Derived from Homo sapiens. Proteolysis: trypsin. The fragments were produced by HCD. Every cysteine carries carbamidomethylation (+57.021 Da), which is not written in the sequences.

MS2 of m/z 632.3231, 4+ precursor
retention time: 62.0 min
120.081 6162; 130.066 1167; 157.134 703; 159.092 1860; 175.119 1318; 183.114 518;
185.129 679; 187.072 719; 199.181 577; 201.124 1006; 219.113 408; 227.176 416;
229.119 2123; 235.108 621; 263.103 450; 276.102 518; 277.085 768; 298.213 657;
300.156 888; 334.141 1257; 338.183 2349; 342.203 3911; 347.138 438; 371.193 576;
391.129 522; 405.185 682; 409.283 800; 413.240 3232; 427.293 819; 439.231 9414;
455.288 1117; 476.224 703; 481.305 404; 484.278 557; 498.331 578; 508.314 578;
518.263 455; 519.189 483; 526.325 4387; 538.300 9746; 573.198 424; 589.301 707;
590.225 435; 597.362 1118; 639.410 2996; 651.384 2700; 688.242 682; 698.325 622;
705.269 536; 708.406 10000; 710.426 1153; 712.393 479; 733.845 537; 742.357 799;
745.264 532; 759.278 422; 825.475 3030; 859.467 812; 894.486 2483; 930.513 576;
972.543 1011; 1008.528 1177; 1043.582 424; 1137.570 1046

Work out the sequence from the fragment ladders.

Precursor: m/z 632.3231; charge: 4+; neutral mass: 2525.263 Da.

Reading from the C-terminal end, the y series starts at water plus a proton (19.018):
y1 175.119: +156.101 = R
y2 338.183: +163.064 = Y
y3 439.231: +101.048 = T
y4 538.300: +99.069 = V
y5 651.384: +113.084 = L/I
y6 708.406: +57.022 = G
y7 894.486: +186.080 = W
y8 1008.528: +114.042 = N
y9 1137.570: +129.042 = E
Whole peptide (MH+) minus the last y ion: 1388.70 = residues left unassigned

b ions read from the N-terminal end; the starting point is a proton (1.007):
b2 229.119: +228.112 = a gap consistent with D + L/I, or E + V, or M + P
b3 342.203: +113.084 = L/I
b4 455.288: +113.085 = L/I
b5 526.325: +71.037 = A
b6 639.410: +113.085 = L/I
b? 825.475: +186.065 = a gap consistent with W, or A + D, or E + G
b? 972.543: +147.068 = F
b? 1043.582: +71.039 = A

Given the precursor mass, the b ion at 1043.582 and the y ion at 1137.570 break bonds that are 346.13 apart: a gap consistent with C(+57.02) + W

That gives (228.112 Da)LLAL(186.065 Da)FA(346.13 Da)ENWGLVTYR; these steps do not settle the rest. L = Leu or Ile.

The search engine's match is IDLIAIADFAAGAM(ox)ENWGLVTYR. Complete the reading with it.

228.112: ID, 228.111 by calculation
186.065: AD, 186.064 by calculation
346.13: AGAM(ox), 346.131 by calculation
Whole peptide: calculated 2525.262 Da, measured 2525.263.

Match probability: 0.99
Peaks accounted for: Imm-F 120.081 | int. IA-CO 157.134 | Imm-W 159.092 | y_1 175.119 | int. IA 185.129 | int. AD 187.072 | int. LI-CO 199.181 | a_2 201.124 | int. FA 219.113 | int. LI 227.176 | b_2 229.119 | int. DF-CO 235.108 | int. DF 263.103 | int. GAM(ox) 276.102 | int. M(ox)E 277.085 | int. LIA 298.213 | int. IAD 300.156 | int. ADF 334.141 | y_2 338.183 | b_3 342.203 | int. AGAM(ox) 347.138 | int. AIAD 371.193 | int. M(ox)EN 391.129 | int. DLIA 413.240 | a_4 427.293 | y_3 439.231 | b_4 455.288 | a_5 498.331 | b_5-H2O 508.314 | b_5 526.325 | y_4 538.300 | b_6 639.410 | y_5 651.384 | y_12-NH3²⁺ 698.325 | y_6 708.406 | y_13-NH3²⁺ 733.845 | y_13²⁺ 742.357 | b_8 825.475 | y_7 894.486 | b_9 972.543 | y_8 1008.528 | b_10 1043.582 | y_9 1137.570